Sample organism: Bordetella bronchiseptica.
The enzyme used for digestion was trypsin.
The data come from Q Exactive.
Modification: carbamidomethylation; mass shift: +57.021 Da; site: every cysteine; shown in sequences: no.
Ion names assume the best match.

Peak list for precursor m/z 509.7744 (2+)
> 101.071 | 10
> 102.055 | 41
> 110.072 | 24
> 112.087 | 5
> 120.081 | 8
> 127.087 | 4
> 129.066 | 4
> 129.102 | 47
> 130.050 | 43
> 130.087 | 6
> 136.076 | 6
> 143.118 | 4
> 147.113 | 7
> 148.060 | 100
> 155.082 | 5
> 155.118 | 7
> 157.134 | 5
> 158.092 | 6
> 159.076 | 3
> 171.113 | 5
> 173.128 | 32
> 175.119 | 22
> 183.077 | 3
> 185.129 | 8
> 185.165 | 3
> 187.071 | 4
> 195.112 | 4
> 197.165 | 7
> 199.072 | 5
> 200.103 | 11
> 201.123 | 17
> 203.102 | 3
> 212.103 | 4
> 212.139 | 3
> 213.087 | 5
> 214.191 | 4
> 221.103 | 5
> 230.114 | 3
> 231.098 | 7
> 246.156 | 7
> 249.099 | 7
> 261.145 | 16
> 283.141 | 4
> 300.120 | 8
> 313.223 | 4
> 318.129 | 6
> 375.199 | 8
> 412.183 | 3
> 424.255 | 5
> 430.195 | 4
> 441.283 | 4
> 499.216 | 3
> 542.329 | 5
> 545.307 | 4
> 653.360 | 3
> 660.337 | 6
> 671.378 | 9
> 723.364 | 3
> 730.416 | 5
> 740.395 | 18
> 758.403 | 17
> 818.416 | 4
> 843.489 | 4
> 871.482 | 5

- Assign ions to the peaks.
  148.060: y1, 261.145: y2, 313.223: b3, 441.283: b4, 542.329: b5, 671.378: b6, 758.403: b7, 871.482: b8, 130.050: y1-H2O, 424.255: b4-NH3, 212.139: b4-H2O²⁺, 653.360: b6-H2O, 740.395: b7-H2O, 214.191: a2, 843.489: a8, 300.120: internal TES-H2O, 318.129: internal TES, 430.195: internal AQTE, 101.071: immonium Q, 102.055: immonium E

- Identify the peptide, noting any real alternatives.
  KIAQTESLE
Estimated probability: 0.99

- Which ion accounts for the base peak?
  Ion y1 is the peak at m/z 148.060: the last residue (E), charge 1+.

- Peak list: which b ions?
  b3, b4, b5, b6, b7 and b8.

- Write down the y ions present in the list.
  y1 and y2.